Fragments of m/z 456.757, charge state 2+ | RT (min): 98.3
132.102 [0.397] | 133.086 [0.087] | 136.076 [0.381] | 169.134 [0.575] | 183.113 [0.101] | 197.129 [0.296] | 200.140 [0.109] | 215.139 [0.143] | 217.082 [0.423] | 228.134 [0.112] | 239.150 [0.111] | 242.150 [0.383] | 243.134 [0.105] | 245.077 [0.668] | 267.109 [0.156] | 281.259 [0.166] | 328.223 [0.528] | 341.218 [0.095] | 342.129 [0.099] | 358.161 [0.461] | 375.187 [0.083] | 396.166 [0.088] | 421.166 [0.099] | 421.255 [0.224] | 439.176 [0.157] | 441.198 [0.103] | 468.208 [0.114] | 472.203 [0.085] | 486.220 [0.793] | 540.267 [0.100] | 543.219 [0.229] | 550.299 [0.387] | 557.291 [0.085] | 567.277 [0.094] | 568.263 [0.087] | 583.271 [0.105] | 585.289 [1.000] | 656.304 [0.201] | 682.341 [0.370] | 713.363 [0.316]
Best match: DEIQVPVL
Estimated confidence: 0.99
Calculated monoisotopic mass: 911.4964 Da; Cleavages seen: 6 of 7; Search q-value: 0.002; Protein match: Rab3 GTPase-activating protein non-catalytic subunit (RAB3GAP2, Q9H2M9); Location: 1118-1125; Measured neutral mass: 911.499 Da
Peak assignments: 132.102 [y1 +L]; 328.223 [y3 +PV]; 245.077 [b2 +DE]; 358.161 [b3 +I]; 486.220 [b4 +Q]; 585.289 [b5 +V]; 682.341 [b6 +P]; 468.208 [b4-H2O]; 567.277 [b5-H2O]; 568.263 [b5-NH3]; 217.082 [a2]; 557.291 [a5]; 169.134 [VP-CO internal]; 197.129 [VP internal]; 200.140 [QV-CO internal]; 215.139 [EI-CO internal]; 228.134 [QV internal]; 242.150 [IQ internal]; 243.134 [EI internal]; 341.218 [IQV internal]

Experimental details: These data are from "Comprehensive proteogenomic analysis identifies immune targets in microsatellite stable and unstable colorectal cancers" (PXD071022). Sample species: Homo sapiens. Sample conditions: material: primary tumor tissue (large intestine); clinical group: colorectal adenocarcinoma; extract: HLA class I peptides (W6/32 immunoprecipitation). No digest: the peptides were measured without adding a protease. The measurements were made on Orbitrap Ascend.